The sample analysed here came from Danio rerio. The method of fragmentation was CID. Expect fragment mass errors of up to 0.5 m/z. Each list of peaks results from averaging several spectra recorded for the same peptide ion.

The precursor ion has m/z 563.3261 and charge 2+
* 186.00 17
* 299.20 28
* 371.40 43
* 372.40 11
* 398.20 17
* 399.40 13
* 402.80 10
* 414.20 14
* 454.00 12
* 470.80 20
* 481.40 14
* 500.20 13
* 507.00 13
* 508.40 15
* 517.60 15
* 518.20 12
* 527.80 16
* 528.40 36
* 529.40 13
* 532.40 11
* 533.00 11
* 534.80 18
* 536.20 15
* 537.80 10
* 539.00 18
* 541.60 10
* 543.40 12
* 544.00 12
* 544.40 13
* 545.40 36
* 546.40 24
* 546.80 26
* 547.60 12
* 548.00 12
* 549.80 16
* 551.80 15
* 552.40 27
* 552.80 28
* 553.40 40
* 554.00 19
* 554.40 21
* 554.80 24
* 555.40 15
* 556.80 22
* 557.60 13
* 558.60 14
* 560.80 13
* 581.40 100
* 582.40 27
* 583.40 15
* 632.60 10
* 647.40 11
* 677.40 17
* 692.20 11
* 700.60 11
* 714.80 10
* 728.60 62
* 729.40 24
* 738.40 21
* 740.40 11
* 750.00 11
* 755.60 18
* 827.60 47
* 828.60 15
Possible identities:
  ANIVM(+15.99)PLPVR (prob. 0.99)
PTMs: oxidation on M5 | Intensity explained: 35% | Backbone bonds with an ion: 5 of 9 | Order taken from the database: A1-N2, P6-L7, P8-R10
Fragment assignments: {"b2": 186.00, "b3": 299.20, "y3": 371.40, "y3 isotope": 372.40, "b4": 398.20, "b5": 545.40, "y5": 581.40, "y5 isotope": 582.40, "y6": 728.60, "y6 isotope": 729.40, "b7": 755.60, "y7": 827.60, "y7 isotope": 828.60}